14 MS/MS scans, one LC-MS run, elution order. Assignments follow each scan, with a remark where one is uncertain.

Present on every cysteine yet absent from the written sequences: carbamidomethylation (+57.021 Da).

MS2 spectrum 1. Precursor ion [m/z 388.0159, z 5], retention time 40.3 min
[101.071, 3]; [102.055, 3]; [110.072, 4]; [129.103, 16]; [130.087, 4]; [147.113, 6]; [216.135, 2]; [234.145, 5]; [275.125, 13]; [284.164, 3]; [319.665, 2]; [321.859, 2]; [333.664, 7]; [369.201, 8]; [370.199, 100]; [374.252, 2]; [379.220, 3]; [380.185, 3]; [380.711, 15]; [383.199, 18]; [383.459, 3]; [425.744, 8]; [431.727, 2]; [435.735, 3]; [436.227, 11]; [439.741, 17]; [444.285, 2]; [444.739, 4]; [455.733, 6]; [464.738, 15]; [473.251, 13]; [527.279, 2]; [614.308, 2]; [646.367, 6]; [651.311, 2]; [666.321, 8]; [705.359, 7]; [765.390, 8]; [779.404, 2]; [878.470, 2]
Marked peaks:
101.071: imm Q
102.055: imm E
110.072: imm H
129.103: y1-H2O
130.087: y1-NH3
147.113: y1
216.135: y2-H2O
234.145: y2
333.664: b6++
380.711: y6++
383.199: b7++
435.735: y7-H2O++
436.227: y7-NH3++
439.741: b8++
444.285: y4
444.739: y7++
464.738: y8-NH3++
473.251: y8++
527.279: y14+++
666.321: b6
765.390: b7
878.470: b8
First choice: VKEGDHVIIGQCRPLSK (favoured); or VKEGDHVIIGQCRPISK (outside chance)
Mass alone cannot separate the I and L versions.
Neutral mass: 1935.043 Da

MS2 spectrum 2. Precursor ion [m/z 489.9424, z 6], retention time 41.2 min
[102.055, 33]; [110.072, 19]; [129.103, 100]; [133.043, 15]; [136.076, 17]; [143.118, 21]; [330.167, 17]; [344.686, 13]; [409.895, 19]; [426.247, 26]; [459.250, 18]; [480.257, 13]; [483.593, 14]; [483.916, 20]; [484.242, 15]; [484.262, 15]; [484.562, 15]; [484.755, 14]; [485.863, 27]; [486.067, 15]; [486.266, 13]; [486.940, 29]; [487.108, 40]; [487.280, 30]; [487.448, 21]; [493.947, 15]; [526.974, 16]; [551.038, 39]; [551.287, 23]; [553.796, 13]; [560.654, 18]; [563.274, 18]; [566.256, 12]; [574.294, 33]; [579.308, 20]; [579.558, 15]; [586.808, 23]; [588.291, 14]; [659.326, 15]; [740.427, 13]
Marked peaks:
102.055: imm E
330.167: internal TDL
344.686: y6++
459.250: b4
486.940: p-H2O^6
487.108: p-NH3^6
493.947: y14+++
526.974: y15+++
560.654: y16+++
563.274: b10-NH3++
574.294: y5-NH3
740.427: y14++
First choice: SKKDQENKPSITVVQGPKPGKPTDLSR (uncertain)
Neutral mass: 2933.611 Da

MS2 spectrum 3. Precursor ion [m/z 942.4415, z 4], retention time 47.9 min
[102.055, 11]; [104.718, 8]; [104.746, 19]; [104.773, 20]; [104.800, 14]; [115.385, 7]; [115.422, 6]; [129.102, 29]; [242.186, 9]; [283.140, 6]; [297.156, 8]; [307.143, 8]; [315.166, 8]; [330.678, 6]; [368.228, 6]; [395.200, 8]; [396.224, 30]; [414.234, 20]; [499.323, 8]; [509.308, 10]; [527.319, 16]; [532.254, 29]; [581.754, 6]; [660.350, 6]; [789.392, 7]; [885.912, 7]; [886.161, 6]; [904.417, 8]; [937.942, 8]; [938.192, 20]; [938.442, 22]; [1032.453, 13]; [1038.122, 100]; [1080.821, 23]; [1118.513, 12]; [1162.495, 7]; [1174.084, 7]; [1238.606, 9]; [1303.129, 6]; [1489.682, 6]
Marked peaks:
102.055: imm E
129.102: y1-H2O
242.186: internal IK
297.156: b4-H2O
307.143: y2
315.166: b4
330.678: y5++
368.228: b8-NH3++
395.200: y6++
396.224: b5-H2O
414.234: b5
499.323: a6
509.308: b6-H2O
527.319: b6
532.254: y4
581.754: y9++
660.350: y5
789.392: y6
904.417: y7
937.942: p-H2O++++
938.192: p-NH3++++
938.442: p-NH3++++ 13C
1038.122: y25+++
1080.821: y26+++
1118.513: y27+++
1162.495: y9
1174.084: b21++
1238.606: b22++
1303.129: b23++
1489.682: b26++
First choice: GGLSVIKPPTDEQQQRPQEEEEEEEDEKPQCK (probable)
Modifications: only the fixed ones
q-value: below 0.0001
Neutral mass: 3765.737 Da

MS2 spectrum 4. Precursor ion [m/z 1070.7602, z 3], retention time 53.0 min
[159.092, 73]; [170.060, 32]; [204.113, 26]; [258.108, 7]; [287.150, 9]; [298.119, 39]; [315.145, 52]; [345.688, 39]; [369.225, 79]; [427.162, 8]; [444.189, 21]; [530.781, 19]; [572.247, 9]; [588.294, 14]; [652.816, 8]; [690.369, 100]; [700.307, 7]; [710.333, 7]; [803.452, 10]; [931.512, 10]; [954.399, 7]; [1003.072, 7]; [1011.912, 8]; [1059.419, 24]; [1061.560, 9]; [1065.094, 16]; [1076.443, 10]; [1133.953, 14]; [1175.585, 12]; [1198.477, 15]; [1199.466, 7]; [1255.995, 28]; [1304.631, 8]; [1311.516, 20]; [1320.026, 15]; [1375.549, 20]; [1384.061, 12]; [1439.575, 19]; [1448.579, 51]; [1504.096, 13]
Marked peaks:
159.092: imm W
258.108: internal QE
287.150: a2
298.119: b2-NH3
315.145: b2
345.688: y6++
369.225: y3
427.162: b3-NH3
444.189: b3
530.781: y9++
572.247: b4
588.294: y10++
652.816: y11++
690.369: y6
700.307: b5
710.333: y12++
803.452: y7
931.512: y8
954.399: y16++
1011.912: y17++
1065.094: p-NH3+++
1076.443: y18++
1133.953: y19++
1175.585: y10
1198.477: y20++
1255.995: y21++
1304.631: y11
1311.516: y22-NH3++
1320.026: y22++
1439.575: y24-H2O++
1448.579: y24++
1504.096: y25-NH3++
First choice: WQEQQDEDEDEDEDDEDEQIPSHPPR (secure)
Modifications: none
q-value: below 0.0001
Neutral mass: 3209.259 Da

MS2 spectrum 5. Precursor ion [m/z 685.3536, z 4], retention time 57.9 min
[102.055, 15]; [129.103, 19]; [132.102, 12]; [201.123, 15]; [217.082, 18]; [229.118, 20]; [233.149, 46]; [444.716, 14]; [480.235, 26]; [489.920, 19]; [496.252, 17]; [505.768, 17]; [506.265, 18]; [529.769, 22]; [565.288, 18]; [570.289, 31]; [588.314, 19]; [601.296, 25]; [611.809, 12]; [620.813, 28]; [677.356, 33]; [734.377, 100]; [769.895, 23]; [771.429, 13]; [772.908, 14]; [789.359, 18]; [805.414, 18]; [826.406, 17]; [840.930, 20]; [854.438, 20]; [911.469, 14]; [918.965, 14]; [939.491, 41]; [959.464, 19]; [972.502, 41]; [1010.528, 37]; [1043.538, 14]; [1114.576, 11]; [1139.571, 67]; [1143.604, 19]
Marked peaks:
102.055: imm E
129.103: y1-H2O
489.920: y16+++
734.377: y16++
769.895: y17++
789.359: b10
805.414: y18++
840.930: y19++
959.464: b12
972.502: y9
1043.538: y10
1114.576: y11
First choice: MSAVSGGGAAVAVAAAPAGGAAAPAAEAKEEK (probable)
Modifications: none
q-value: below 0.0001
Neutral mass: 2737.385 Da

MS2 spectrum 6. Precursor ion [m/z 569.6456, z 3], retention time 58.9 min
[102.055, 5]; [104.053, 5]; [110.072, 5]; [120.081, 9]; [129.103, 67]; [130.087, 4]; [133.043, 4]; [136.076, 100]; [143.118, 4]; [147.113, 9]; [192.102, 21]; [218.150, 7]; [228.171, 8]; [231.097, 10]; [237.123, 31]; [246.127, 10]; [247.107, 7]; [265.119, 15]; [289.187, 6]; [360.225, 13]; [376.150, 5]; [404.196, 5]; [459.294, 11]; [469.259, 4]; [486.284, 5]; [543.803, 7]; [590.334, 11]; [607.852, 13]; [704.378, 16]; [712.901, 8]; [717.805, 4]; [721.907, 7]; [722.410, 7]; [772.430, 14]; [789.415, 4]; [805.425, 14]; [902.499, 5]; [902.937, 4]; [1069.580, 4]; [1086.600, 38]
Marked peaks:
102.055: imm E
104.053: imm M
129.103: y1-H2O
130.087: y1-NH3
136.076: imm Y
147.113: y1
218.150: y2
228.171: internal VK
231.097: internal TE
237.123: a2
247.107: b2-H2O
265.119: b2
289.187: y3
360.225: y4
376.150: b3-H2O
459.294: y5
543.803: y11++
590.334: y6
607.852: y12++
704.378: y7
712.901: y14-H2O++
721.907: y14++
722.410: y14++ 13C
772.430: y15++
789.415: b7
805.425: y8
902.499: b8
1069.580: y11-NH3
1086.600: y11
First choice: YTEVKPALTNMVAAAK (secure)
Modifications: none
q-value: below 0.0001
Neutral mass: 1705.915 Da

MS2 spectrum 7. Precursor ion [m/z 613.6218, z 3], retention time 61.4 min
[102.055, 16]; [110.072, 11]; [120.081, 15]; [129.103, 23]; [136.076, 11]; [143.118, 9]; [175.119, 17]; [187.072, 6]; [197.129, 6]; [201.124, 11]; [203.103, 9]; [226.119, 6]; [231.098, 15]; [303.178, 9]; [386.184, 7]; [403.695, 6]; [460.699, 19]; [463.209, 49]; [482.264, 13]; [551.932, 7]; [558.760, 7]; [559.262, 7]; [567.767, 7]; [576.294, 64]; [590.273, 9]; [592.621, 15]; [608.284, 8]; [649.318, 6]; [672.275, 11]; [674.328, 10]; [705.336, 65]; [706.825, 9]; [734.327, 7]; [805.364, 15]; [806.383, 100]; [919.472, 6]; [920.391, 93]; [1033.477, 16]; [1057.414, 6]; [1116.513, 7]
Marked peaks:
102.055: imm E
110.072: imm H
120.081: imm F
175.119: y1
187.072: internal AD
203.103: internal TE-CO
231.098: internal TE
303.178: y2
386.184: b3
403.695: y6++
460.699: b9++
463.209: y3
558.760: b11-H2O++
559.262: y4-NH3
567.767: b11++
576.294: y4
590.273: b5
705.336: y5
734.327: b7
805.364: b8
806.383: y6
919.472: y7
920.391: b9
1033.477: b10
1116.513: b11-H2O
First choice: FTHGFSGADITEICQR (secure)
Modifications: only the fixed ones
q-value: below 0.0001
Neutral mass: 1837.844 Da

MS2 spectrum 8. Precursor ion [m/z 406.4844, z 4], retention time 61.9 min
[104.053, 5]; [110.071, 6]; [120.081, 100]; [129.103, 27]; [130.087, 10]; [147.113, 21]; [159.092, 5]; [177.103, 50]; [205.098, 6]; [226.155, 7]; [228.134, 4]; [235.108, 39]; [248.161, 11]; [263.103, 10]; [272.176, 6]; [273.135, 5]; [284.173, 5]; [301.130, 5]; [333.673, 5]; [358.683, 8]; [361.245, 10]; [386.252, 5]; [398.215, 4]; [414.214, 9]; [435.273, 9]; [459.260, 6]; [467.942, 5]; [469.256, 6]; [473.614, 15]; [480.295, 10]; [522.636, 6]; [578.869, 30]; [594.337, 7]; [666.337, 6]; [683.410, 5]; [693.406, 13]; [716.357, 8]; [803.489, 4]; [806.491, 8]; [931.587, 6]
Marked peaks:
120.081: imm F
129.103: y1-H2O
130.087: y1-NH3
147.113: y1
177.103: a2
205.098: b2
226.155: internal PK
235.108: internal FD-CO
248.161: y2
263.103: internal FD
361.245: y3
386.252: y10+++
435.273: y11+++
459.260: b12+++
473.614: y12+++
522.636: y13+++
578.869: y10++
683.410: internal PKKTEV
803.489: y7
931.587: y8
First choice: GFDFPKKTEVLLTK (secure)
Modifications: none
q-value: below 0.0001
Neutral mass: 1621.908 Da

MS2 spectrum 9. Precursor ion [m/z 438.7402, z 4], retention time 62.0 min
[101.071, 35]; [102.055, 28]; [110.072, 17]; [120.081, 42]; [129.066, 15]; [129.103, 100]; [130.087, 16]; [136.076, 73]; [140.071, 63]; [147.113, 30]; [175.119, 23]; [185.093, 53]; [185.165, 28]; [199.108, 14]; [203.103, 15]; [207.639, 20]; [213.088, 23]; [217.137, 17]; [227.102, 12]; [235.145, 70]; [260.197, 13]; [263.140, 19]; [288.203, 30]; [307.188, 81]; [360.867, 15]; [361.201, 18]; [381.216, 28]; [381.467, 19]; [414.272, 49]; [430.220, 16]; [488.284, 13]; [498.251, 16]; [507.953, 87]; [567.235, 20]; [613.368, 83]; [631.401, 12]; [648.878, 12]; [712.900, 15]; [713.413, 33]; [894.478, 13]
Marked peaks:
102.055: a1
110.072: imm H
120.081: imm F
129.103: y1-H2O
130.087: y1-NH3
147.113: y1
203.103: a2
207.639: y4++
213.088: b2-H2O
260.197: y2
381.216: y14++++
381.467: y14++++ 13C
414.272: y4
498.251: b14+++
507.953: y14+++
712.900: y13++
713.413: y7
First choice: ETPEAHVFKADIPGLK (favoured); or ETPEAHVFKADLPGLK (outside chance)
Mass alone cannot separate the I and L versions.
Neutral mass: 1750.932 Da

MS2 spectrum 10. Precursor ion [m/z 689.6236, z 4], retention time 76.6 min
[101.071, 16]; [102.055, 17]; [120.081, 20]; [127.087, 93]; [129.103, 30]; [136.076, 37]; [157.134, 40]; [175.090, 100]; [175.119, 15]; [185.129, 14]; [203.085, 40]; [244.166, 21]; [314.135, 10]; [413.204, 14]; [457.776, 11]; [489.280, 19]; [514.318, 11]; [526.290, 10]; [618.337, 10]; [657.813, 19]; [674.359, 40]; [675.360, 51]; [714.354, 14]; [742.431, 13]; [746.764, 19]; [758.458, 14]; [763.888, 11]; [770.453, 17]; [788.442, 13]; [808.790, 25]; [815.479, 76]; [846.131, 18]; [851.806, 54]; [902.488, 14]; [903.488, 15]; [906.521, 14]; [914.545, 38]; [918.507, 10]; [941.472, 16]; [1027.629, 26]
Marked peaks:
101.071: imm Q
102.055: imm E
129.103: y1-H2O
175.090: a2
203.085: b2
244.166: y2
457.776: y9++
514.318: y10++
742.431: y14++
746.764: y21+++
758.458: y7
770.453: y22+++
808.790: y23+++
815.479: y8
851.806: y24+++
906.521: y17++
914.545: y9
1027.629: y10
First choice: AMEDAGLQKSQIDEIVLVGGSTRIPK (probable)
Modifications: none
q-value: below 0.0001
Neutral mass: 2754.465 Da

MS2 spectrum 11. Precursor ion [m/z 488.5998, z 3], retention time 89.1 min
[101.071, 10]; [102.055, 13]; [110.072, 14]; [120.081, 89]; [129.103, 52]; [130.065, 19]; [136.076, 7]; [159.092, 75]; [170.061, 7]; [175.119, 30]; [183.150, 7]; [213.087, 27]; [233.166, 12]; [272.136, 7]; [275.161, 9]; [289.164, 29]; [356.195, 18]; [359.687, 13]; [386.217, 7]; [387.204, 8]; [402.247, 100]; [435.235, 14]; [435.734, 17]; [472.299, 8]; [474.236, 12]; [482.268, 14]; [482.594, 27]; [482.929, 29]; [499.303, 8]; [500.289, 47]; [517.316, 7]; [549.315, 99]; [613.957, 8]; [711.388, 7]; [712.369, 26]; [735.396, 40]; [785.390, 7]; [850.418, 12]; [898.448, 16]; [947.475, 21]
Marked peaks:
101.071: a1
120.081: imm F
159.092: imm W
175.119: y1
213.087: internal PD
272.136: y2-NH3
275.161: y4++
289.164: y2
356.195: b6-H2O++
359.687: y5-NH3++
386.217: b3-H2O
387.204: b3-NH3
402.247: y3
474.236: y7++
482.594: p-H2O+++
482.929: p-H2O+++ 13C
499.303: b4-H2O
500.289: b4-NH3
517.316: b4
549.315: y4
711.388: b6-H2O
712.369: b6-NH3
735.396: y5
850.418: y6
898.448: b7-NH3
947.475: y7
First choice: QFKIPDWFLNR (secure)
Modifications: none
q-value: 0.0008
Neutral mass: 1462.778 Da

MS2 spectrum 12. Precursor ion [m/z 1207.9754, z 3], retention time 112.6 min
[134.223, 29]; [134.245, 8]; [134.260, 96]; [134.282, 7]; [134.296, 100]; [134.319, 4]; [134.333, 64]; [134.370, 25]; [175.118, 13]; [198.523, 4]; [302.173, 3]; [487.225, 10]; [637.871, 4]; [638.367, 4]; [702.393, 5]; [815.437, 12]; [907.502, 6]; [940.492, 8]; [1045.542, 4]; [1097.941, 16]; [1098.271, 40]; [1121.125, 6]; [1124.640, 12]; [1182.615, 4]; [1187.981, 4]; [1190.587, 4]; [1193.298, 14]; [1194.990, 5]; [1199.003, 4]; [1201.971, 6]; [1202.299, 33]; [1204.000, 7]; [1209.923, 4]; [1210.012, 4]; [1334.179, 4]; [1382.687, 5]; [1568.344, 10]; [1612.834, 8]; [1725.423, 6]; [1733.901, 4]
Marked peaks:
175.118: y1
487.225: b4
637.871: y10++
638.367: y10++ 13C
702.393: y11++
815.437: y13++
907.502: y15++
940.492: b19++
1045.542: b21++
1097.941: y30+++
1098.271: y30+++ 13C
1121.125: y19++
1201.971: p-H2O+++
1202.299: p-NH3+++
1568.344: y29++
1612.834: y13-NH3
First choice: TNDRPSIGNLAGANSLLNALPEEVIQQTFNLRR (probable)
Modifications: none
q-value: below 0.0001
Neutral mass: 3620.904 Da

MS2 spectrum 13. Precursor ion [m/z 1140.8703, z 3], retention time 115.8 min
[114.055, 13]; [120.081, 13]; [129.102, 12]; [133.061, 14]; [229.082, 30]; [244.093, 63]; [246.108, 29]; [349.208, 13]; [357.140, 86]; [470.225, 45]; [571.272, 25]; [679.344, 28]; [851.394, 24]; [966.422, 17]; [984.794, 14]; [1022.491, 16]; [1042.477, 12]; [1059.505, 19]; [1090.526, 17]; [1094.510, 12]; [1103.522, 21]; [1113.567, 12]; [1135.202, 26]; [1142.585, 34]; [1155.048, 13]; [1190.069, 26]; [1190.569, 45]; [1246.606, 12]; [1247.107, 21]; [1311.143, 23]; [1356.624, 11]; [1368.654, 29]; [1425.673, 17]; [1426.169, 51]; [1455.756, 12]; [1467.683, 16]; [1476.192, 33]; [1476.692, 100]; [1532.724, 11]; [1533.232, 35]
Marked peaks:
114.055: b1
120.081: imm F
129.102: y1-H2O
229.082: b2
244.093: internal DQ
349.208: y3
357.140: b3
470.225: b4
571.272: b5
679.344: y6
851.394: y8
966.422: y9
1042.477: b9
1094.510: y10
1135.202: p-NH3+++
1155.048: b20-H2O++
1190.069: y21++
1190.569: y21++ 13C
1246.606: y22++
1247.107: y22++ 13C
1356.624: y12
1425.673: y25++
1426.169: y25++ 13C
1467.683: y26-NH3++
1476.192: y26++
1476.692: y26++ 13C
1532.724: y27++
1533.232: y27++ 13C
First choice: [+42.0106]-ADQLTDDQIAEFKEAFSLFDKDGDGCITTK (probable)
Modifications: acetylation on the N-terminus
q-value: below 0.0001
Neutral mass: 3419.589 Da

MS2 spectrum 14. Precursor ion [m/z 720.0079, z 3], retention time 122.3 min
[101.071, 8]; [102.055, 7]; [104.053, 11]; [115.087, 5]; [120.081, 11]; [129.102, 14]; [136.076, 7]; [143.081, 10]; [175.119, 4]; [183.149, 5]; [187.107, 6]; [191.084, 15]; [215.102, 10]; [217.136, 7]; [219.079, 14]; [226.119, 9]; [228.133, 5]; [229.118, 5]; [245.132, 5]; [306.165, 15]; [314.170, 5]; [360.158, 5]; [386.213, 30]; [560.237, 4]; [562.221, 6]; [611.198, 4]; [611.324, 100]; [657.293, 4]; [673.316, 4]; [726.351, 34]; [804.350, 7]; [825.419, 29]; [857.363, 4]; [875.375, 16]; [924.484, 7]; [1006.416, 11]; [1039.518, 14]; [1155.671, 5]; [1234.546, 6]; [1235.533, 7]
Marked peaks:
101.071: imm Q
102.055: imm E
104.053: imm M
175.119: y1
187.107: internal VD-CO
191.084: a2
215.102: internal VD
217.136: internal ML-CO
219.079: b2
226.119: internal PQ
229.118: internal LD
245.132: internal ML
306.165: y6++
314.170: internal LEA
360.158: internal MLD
386.213: y4
562.221: b5
611.324: y6
657.293: b6-H2O
726.351: y7
804.350: b7
825.419: y8
857.363: b8-H2O
875.375: b8
924.484: y9
1006.416: b9
1039.518: y10
1234.546: b11
First choice: SMVDELEAMLDVVDPQPGGR (secure)
Modifications: none
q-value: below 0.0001
Neutral mass: 2157.002 Da

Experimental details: Metaproteomic survey of 17 fermented foods, each analysed in triplicate, to measure how much microbial protein contributes to the food proteome. This subset holds three tempeh runs. Sample conditions: material: tempeh; extract: SDS lysate, S-Trap tryptic peptides. Proteolysis: trypsin. The spectra come from Orbitrap Exploris 480, and fragmentation was by HCD.